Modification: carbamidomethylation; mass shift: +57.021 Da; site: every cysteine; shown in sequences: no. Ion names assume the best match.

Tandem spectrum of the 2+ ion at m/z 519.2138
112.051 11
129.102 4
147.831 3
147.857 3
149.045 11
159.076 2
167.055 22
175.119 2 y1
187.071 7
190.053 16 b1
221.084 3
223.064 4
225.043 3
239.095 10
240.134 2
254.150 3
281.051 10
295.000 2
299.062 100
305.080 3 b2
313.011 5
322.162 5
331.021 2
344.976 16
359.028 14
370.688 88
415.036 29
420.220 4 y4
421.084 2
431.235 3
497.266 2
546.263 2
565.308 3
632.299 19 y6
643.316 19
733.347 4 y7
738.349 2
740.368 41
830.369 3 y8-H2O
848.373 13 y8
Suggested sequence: [+42.0106]-M[+15.9949]DTPDSASR - 0.90
PTMs: acetylation on the N-terminus and oxidation on M1
Molecular formula: C39H64N12O19S
Intensity explained: 13%
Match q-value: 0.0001
From protein: KxDL motif-containing protein 1 (Kxd1, Q80XH1)
Protein positions: 1-9
Precursor neutral mass: 1036.413 Da

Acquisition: The sample originates from Mus musculus. Recorded for this sample: strain: Min6; material: pancreatic beta cell line cells; treatment: anti-Flag pull-down; extract: Flag immunoprecipitation eluate. Enzyme used for proteolysis: trypsin. Instrument: Orbitrap Fusion Lumos, HCD.